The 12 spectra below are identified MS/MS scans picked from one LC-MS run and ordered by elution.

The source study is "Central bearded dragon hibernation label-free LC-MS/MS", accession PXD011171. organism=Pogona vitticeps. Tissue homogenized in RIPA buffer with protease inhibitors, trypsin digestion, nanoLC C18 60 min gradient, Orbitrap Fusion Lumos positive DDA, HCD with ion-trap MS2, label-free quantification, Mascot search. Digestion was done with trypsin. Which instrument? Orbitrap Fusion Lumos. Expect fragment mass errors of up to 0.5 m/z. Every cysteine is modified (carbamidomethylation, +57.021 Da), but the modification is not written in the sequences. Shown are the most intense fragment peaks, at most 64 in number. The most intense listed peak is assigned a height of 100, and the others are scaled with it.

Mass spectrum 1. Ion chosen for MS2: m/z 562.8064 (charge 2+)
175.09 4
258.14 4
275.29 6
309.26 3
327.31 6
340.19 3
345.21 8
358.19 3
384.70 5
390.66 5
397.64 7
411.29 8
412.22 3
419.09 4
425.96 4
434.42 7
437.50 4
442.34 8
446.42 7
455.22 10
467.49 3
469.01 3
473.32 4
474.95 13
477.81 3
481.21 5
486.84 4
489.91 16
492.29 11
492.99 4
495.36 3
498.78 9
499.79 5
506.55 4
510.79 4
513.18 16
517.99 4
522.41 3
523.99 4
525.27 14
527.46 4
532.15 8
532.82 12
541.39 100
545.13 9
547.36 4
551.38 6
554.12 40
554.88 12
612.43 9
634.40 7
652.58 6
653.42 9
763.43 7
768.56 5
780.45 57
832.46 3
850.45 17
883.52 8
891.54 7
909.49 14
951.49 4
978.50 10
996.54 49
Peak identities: 258.14 = y2-NH3+; 275.29 = y2+; 327.31 = b3-H2O+; 345.21 = b3+; 412.22 = y3+; 442.34 = b4+; 455.22 = y8++; 489.91 = b9++ or y9-H2O++; 498.78 = y9++; 513.18 = b5+ or y4+; 554.12 = prec-H2O++; 612.43 = y5+ or b6+; 763.43 = y7-NH3+; 780.45 = y7+; 832.46 = b8-H2O+; 850.45 = b8+; 891.54 = y8-H2O+; 909.49 = y8+; 978.50 = b9+; 996.54 = y9+
Candidates: {"KSEPAVTHQK": "very high, 99%"}
Precursor mass error: -0.3 ppm; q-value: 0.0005; Protein match: Sorbin and SH3 domain-containing protein 2 isoform X1 (SORBS2, A0ABM5GIG9); Position in protein: 770-779

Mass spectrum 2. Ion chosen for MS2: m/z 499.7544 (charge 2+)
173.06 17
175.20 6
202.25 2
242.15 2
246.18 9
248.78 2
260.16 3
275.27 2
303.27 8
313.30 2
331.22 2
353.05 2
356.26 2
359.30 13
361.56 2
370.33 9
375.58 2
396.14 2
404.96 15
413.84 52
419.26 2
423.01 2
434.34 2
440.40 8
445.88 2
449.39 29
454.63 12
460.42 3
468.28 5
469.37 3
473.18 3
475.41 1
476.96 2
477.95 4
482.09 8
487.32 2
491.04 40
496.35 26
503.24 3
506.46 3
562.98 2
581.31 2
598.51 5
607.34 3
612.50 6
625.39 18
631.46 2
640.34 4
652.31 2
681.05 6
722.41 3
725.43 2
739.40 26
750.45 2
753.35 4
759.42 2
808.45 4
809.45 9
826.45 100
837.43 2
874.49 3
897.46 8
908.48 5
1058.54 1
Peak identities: 173.06 = b2+; 175.20 = y1+; 242.15 = b3-H2O+; 246.18 = y2+; 248.78 = y4++; 260.16 = b3+; 313.30 = y5++; 356.26 = b4-H2O+; 359.30 = y3+; 370.33 = y6++; 404.96 = y7-H2O++; 413.84 = y7++; 440.40 = y8-H2O++; 449.39 = y8++; 491.04 = prec-H2O++; 496.35 = y4+; 503.24 = b5+; 607.34 = y5-H2O+; 625.39 = y5+; 640.34 = b6+; 722.41 = y6-NH3+; 739.40 = y6+; 753.35 = b7+; 808.45 = y7-H2O+; 809.45 = y7-NH3+; 826.45 = y7+; 897.46 = y8+
Candidates: {"TASNEHLAR": "very high, 99%"}
Precursor mass error: +0.1 ppm; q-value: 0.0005; Protein match: MICOS complex subunit MIC19 isoform X1 (CHCHD3, A0A6J0UCK6); Position in protein: 152-160

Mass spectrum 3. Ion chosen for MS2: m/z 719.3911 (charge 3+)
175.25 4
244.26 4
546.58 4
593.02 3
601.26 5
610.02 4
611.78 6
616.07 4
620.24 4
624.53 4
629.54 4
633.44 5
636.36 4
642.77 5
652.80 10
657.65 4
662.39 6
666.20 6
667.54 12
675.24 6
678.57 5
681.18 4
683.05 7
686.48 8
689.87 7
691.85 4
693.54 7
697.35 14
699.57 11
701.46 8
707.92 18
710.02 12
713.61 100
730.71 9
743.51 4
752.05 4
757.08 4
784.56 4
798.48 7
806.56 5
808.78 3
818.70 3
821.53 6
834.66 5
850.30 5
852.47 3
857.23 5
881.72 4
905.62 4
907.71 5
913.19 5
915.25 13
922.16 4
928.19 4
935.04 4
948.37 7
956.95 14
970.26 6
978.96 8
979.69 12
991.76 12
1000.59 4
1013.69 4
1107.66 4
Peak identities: 244.26 = y2+; 697.35 = y7+; 713.61 = prec-H2O+++; 730.71 = b14++; 798.48 = y8+; 915.25 = y17++; 956.95 = b19++; 1107.66 = b11+
Candidates: {"AQGAPIRSPTKNHTPSPTAPK": "high, 90%"}
Precursor mass error: +0.8 ppm; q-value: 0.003; Protein match: Adenylyl cyclase-associated protein (CAP2, A0A6J0V8N1); Position in protein: 298-318

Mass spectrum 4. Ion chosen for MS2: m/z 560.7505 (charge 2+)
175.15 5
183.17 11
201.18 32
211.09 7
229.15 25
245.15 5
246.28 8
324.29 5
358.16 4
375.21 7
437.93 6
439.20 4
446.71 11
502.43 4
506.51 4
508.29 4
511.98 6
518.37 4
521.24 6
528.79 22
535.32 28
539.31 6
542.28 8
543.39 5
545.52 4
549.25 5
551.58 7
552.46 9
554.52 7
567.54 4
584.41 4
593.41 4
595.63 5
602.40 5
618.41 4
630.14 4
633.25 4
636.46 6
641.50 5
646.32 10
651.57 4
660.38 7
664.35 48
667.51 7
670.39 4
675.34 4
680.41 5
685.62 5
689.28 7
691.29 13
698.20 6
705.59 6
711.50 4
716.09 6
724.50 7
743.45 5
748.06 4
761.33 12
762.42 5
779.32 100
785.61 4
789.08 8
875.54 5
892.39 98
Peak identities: 175.15 = y1+; 201.18 = a2+; 211.09 = b2-H2O+; 229.15 = b2+; 246.28 = y2+; 324.29 = b3-H2O+; 358.16 = y3-NH3+; 375.21 = y3+; 439.20 = b4-H2O+; 446.71 = y7++; 535.32 = y4+; 646.32 = y5-H2O+; 664.35 = y5+; 761.33 = y6-H2O+; 762.42 = y6-H2O+ isotope; 779.32 = y6+; 892.39 = y7+
Candidates: {"EVLDECEAR": "very high, 99%"}
Precursor mass error: -0.2 ppm; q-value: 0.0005; Protein match: Cytochrome b-c1 complex subunit 6 (UQCRH, A0ABM5G7Q4); Position in protein: 45-53

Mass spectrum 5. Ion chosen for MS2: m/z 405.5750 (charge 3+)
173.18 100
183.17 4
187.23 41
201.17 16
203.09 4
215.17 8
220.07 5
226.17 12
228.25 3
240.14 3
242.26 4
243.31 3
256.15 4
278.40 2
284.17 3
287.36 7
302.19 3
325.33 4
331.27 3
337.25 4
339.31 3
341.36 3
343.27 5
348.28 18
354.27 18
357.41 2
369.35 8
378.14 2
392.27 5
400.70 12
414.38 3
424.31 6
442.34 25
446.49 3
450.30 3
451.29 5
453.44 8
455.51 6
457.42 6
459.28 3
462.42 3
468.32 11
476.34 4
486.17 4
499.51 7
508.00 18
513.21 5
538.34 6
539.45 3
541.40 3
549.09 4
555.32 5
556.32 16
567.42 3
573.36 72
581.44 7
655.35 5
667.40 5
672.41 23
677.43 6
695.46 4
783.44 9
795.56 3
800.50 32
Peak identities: 173.18 = a2+; 183.17 = b2-H2O+; 201.17 = b2+; 203.09 = y2-NH3+; 220.07 = y2+; 284.17 = b3-H2O+; 302.19 = b3+; 348.28 = y3+; 400.70 = y7++; 457.42 = y8++; 459.28 = y4-NH3+; 476.34 = y4+; 508.00 = y9++; 556.32 = y5-NH3+; 573.36 = y5+; 672.41 = y6+; 783.44 = y7-NH3+; 800.50 = y7+
Candidates: {"TVTIKVPQKNS": "very high, 99%"}
Precursor mass error: +0.1 ppm; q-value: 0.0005; Protein match: Aldehyde dehydrogenase, mitochondrial (ALDH2, A0ABM5F359); Position in protein: 511-521

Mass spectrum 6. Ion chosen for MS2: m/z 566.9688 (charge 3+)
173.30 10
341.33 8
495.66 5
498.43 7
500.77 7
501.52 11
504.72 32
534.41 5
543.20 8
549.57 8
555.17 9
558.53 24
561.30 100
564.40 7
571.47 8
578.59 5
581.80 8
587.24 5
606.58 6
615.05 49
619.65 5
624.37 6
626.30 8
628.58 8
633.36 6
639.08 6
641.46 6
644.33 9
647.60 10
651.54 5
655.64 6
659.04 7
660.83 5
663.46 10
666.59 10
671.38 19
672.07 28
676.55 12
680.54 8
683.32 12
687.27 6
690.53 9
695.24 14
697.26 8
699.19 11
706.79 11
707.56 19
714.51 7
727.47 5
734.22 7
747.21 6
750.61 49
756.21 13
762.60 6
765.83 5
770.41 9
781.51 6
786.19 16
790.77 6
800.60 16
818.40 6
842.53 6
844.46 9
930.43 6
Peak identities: 341.33 = b7-H2O++ or b4-NH3+; 558.53 = y9++; 615.05 = y10++; 671.38 = y11++; 676.55 = y5+; 706.79 = y12++; 750.61 = y13++; 786.19 = y14++; 844.46 = y7+
Candidates: {"QASALIDRPAPQFER": "very high, 99%"}
Precursor mass error: -0.2 ppm; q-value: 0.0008; Protein match: Protein 4.1 (EPB41, A0A6J0U3N2); Position in protein: 521-535

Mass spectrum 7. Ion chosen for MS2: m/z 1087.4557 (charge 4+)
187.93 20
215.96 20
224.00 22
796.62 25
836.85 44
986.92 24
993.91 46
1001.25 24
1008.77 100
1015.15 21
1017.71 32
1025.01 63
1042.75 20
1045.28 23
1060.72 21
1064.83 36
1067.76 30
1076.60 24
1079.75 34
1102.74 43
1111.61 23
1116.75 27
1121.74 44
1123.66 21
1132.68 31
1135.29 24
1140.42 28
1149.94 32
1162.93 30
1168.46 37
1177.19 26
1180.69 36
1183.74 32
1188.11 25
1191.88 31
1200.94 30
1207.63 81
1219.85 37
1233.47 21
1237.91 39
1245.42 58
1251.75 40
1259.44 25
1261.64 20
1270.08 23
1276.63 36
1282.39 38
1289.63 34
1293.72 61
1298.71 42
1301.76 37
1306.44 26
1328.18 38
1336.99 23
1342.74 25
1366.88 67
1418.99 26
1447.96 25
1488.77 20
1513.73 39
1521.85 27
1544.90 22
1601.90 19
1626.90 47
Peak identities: 796.62 = y7+; 1008.77 = y9+; 1121.74 = y10+; 1259.44 = y22++; 1289.63 = b11-NH3+; 1293.72 = y12+; 1306.44 = b11+; 1366.88 = y24++; 1513.73 = y14+
Candidates: {"SYNSYNDSYPDGHDSQYRPFMGHDGYGDLPDNYGSLSR": "high, 90%"}
Precursor mass error: -0.2 ppm; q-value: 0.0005; Protein match: Splicing regulator ARVCF isoform X1 (ARVCF, A0ABM5F324); Position in protein: 187-224

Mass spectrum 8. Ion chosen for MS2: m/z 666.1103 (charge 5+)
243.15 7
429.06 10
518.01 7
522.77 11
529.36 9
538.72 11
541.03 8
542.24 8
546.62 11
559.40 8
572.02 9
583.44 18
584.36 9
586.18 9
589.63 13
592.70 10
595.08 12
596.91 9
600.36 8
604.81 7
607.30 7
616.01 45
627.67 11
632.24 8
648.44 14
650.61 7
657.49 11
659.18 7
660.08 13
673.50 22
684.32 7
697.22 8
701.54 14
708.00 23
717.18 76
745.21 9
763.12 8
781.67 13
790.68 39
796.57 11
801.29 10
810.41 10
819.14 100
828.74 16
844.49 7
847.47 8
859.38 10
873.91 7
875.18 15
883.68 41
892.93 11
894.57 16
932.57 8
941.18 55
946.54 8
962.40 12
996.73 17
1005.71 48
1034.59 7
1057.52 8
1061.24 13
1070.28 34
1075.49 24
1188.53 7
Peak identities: 589.63 = y14+++; 595.08 = b11++; 616.01 = y9++; 673.50 = y10++ or a6+; 701.54 = y5+; 717.18 = y11++; 781.67 = b14++; 790.68 = y12++; 819.14 = y13++; 859.38 = b8+; 883.68 = y14++; 941.18 = y15++; 946.54 = b9+; 996.73 = y16-H2O++; 1005.71 = y16++; 1057.52 = b10-H2O+; 1061.24 = y17-H2O++; 1070.28 = y17++; 1075.49 = b10+; 1188.53 = b11+
Candidates: {"IDCKPSGTSELEEDEGFSDWSQKLEQRR": "very high, 99%"}
Precursor mass error: -0.2 ppm; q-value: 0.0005; Protein match: Lymphocyte-specific protein 1 isoform X1 (LSP1, A0A6J0T741); Position in protein: 78-105

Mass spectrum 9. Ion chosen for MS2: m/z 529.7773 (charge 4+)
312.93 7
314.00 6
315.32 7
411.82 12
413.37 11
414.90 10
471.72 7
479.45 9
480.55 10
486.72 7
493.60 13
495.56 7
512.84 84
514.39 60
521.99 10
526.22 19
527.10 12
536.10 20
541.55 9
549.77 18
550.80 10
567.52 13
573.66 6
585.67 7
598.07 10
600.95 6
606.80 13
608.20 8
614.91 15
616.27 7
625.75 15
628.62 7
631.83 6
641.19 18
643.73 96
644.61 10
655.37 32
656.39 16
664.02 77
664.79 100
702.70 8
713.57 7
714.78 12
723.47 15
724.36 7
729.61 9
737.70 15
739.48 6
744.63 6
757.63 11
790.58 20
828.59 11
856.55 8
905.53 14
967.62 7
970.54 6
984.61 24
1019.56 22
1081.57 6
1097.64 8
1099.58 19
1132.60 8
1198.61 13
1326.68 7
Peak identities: 414.90 = b7++; 549.77 = b10++; 606.80 = b11++; 616.27 = y10++; 664.02 = b12++; 702.70 = y12++; 713.57 = b6+; 737.70 = b13++; 790.58 = y6+; 828.59 = b7+; 905.53 = y7+; 967.62 = b9-NH3+; 984.61 = b9+; 1019.56 = y8+; 1097.64 = b10+; 1132.60 = y9+; 1326.68 = b12+
Candidates: {"KVEEKVDGVINDFMTVHR": "very high, 99%"}
Precursor mass error: +0.9 ppm; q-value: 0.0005; Protein match: Phospholipase A2 inhibitor alpha-like protein (LOC110083680, A0A6J0UB20); Position in protein: 37-54

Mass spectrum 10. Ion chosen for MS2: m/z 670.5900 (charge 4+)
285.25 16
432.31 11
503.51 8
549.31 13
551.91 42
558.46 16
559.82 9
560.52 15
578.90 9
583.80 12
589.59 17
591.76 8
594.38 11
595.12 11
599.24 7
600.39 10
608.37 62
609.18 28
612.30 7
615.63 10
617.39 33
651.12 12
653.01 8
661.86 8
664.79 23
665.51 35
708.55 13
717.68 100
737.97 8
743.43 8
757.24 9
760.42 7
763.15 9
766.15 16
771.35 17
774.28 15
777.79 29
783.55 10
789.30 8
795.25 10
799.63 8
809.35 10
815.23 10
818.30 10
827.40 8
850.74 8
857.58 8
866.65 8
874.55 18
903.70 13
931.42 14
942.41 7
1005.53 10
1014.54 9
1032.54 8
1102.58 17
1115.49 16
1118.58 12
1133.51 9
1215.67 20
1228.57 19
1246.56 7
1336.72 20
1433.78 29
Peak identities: 285.25 = b2+; 432.31 = b3+; 560.52 = b4+; 599.24 = b5-H2O+; 600.39 = b5-NH3+; 617.39 = b5+; 717.68 = y13++; 774.28 = y14++; 857.58 = b7-NH3+; 874.55 = b7+; 903.70 = y17++; 931.42 = b8+; 1014.54 = b9-H2O+; 1032.54 = b9+; 1133.51 = b10+; 1228.57 = b11-H2O+; 1246.56 = b11+; 1336.72 = y12+; 1433.78 = y13+
Candidates: {"FHFQGPCGTTLPPALARHETELIS": "high, 90%"}
Precursor mass error: +1.3 ppm; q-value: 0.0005; Protein match: NAD-dependent protein deacylase sirtuin-5, mitochondrial (SIRT5, A0A6J0U4U5); Position in protein: 285-308

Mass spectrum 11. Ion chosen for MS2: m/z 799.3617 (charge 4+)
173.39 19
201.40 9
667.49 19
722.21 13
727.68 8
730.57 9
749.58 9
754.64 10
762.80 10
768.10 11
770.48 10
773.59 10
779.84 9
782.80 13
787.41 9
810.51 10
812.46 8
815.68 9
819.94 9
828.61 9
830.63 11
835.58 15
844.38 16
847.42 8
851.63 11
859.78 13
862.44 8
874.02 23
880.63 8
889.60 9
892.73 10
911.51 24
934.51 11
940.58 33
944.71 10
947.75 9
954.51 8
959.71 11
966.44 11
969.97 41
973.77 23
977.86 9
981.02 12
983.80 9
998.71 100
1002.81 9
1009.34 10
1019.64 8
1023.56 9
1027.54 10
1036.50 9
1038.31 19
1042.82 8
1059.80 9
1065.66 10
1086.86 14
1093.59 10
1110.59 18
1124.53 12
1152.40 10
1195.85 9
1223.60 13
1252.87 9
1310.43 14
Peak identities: 667.49 = y5+; 847.42 = b8+; 889.60 = y23+++; 1009.34 = y17++; 1093.59 = y9-NH3+; 1110.59 = y9+; 1223.60 = y10+
Candidates: {"IKASEGM(ox)NNGCDFDVFAVINNNTPEEHR": "high, 90%"}
Precursor mass error: -0.5 ppm; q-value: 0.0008; Protein match: Protein-glutamine gamma-glutamyltransferase 2 (TGM2, A0ABM5G4V5); Position in protein: 475-502

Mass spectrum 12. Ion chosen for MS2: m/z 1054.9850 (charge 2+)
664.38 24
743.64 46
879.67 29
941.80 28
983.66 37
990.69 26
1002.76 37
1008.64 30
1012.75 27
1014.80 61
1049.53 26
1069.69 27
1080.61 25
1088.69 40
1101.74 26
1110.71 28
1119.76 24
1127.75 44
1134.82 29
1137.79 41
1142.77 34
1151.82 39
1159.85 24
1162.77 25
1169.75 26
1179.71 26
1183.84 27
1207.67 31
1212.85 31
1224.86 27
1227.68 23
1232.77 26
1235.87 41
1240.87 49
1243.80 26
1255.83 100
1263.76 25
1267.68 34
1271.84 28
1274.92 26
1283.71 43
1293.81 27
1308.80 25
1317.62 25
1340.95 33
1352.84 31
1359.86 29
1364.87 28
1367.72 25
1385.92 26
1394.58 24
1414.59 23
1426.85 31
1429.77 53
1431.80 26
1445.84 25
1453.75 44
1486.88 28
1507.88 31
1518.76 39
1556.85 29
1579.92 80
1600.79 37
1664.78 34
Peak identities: 664.38 = y5+; 879.67 = y7+; 1283.71 = y10+; 1317.62 = b12+; 1664.78 = y13+
Candidates: {"GSSNVFSM(ox)FEQSQIQEFK": "high, 90%"}
Precursor mass error: +1.6 ppm; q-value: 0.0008; Protein match: Myosin regulatory light chain 2, atrial isoform (MYL7, A0A6J0UJ33); Position in protein: 18-35